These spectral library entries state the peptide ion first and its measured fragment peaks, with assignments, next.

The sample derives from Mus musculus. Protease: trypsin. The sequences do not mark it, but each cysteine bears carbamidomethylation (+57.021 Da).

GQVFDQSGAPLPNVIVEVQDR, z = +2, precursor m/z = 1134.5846
120.0808 (114) <imm F>; 126.0550 (386); 127.0392 (153); 129.1023 (101); 138.0548 (833);
145.0494 (201); 163.0600 (400); 168.0653 (393); 175.1187 (258) <y1>; 186.0730 (112);
186.0868 (234) <b2>; 204.0864 (868); 228.1346 (145); 285.1556 (221) <b3>; 311.1702 (85) <internal PNV>;
313.1129 (72) <internal DQS-H2O>; 331.1228 (77) <internal DQS>; 366.1389 (199); 384.1501 (98); 418.2040 (115) <y3>;
517.2720 (152) <y4>; 646.3141 (188) <y5>; 745.3855 (191) <y6>; 858.4688 (165) <y7>; 872.3889 (85) <b9-H2O>;
890.4053 (93) <b9>; 1111.5410 (74); 1168.6309 (474) <y10>; 1305.5988 (206); 1335.7268 (100);
1336.2485 (153); 1378.7665 (835) <y12>; 1379.7710 (1000) <y12+i>; 1437.3210 (107); 1437.7704 (140);
1450.8113 (81); 1506.8219 (167) <y14>; 1507.8116 (176); 1593.8634 (117) <y15>; 1594.8595 (169) <y15+i>
Assignment confidence: almost certain

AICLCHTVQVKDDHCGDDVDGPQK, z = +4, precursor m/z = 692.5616
110.0716 (88) <imm H>; 129.1023 (240) <y1-H2O>; 130.0863 (71) <y1-NH3>; 133.0429 (278) <imm C(cam)>; 147.1127 (112) <y1>;
157.1334 (1000) <a2>; 185.1283 (186) <b2>; 243.1088 (61); 246.1275 (144) <internal IC-CO>; 274.1227 (106) <internal IC>;
298.0974 (71) <internal CH>; 345.1583 (131) <b3>; 429.2455 (423) <y4>; 434.1497 (65) <internal CLC>; 501.2796 (78);
544.2737 (91) <y5>; 557.2929 (92); 614.2555 (82) <y11^2>; 643.3413 (76) <y6>; 646.5301 (69) <y22^4>;
646.7796 (100) <y22^4+i>; 672.2645 (78); 675.3036 (64); 717.3242 (74) <y19^3>; 747.8348 (63);
758.3662 (80) <y7>; 770.6686 (138) <y20^3>; 808.3590 (104) <y21^3>; 855.7050 (70); 856.0360 (165);
856.6880 (76); 861.7092 (363) <y22^3>; 862.6863 (91); 899.3936 (92) <y23^3>; 930.4157 (145) <y9>;
998.4442 (82) <y18-NH3^2>; 1006.9463 (84) <y18^2>; 1075.4801 (62) <y19^2>; 1077.9365 (71); 1090.4475 (98) <y10>
Assignment confidence: almost certain

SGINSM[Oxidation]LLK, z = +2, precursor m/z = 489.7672
101.0711 (175); 110.0714 (210); 117.0656 (146) <a2>; 120.0808 (307); 129.1022 (809) <y1-H2O>;
130.0863 (489) <y1-NH3>; 133.0429 (492); 136.0754 (283); 143.1180 (360); 145.0606 (158) <b2>;
147.1127 (863) <y1>; 155.0813 (398); 171.1123 (145); 172.1074 (187); 175.1193 (360);
182.0924 (179); 183.0758 (172); 200.1023 (154); 232.1103 (168); 260.1963 (441) <y2>;
274.1871 (149); 343.1069 (517); 349.1166 (164) <internal NSM[Oxidation]>; 407.2328 (279); 442.1761 (148);
448.7532 (485); 456.3181 (361) <y4-CH4SO>; 480.7535 (391); 520.3152 (644) <y4>; 543.3472 (167) <y5-CH4SO>;
554.2765 (167); 607.3457 (375) <y5>; 619.3849 (320); 637.3097 (184); 657.3914 (685) <y6-CH4SO>;
701.3104 (151); 704.3597 (159) <y6-NH3>; 715.4144 (240); 721.3889 (1000) <y6>; 779.4135 (249)
Assignment confidence: almost certain

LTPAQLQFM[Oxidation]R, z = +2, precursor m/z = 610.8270
101.0713 (185) <imm Q>; 102.0554 (125); 110.0714 (357); 120.0808 (512) <imm F>; 129.1022 (846);
130.0863 (133); 136.0756 (690); 141.1020 (408); 142.1225 (217); 143.1180 (225);
147.1125 (215); 169.0970 (402); 173.1281 (110); 175.1195 (373) <y1>; 181.0968 (141);
187.1439 (503) <a2>; 199.1072 (111); 201.1227 (163); 215.1393 (276) <b2>; 232.1108 (145);
280.1649 (113); 283.1430 (152); 297.1551 (460) <internal PAQ>; 298.1756 (136); 410.2398 (114) <internal PAQL>;
410.7103 (125); 469.2229 (156) <y3>; 471.7627 (380) <y8-CH4SO^2>; 495.2470 (136) <y8-NH3^2>; 503.7600 (1000) <y8^2>;
533.2861 (215) <y4-CH4SO>; 597.2792 (278) <y4>; 646.3681 (338) <y5-CH4SO>; 710.3642 (390) <y5>; 774.4260 (348) <y6-CH4SO>;
838.4237 (432) <y6>; 845.4597 (324) <y7-CH4SO>; 909.4655 (406) <y7>; 942.5132 (610) <y8-CH4SO>; 1006.5123 (355) <y8>
Assignment confidence: almost certain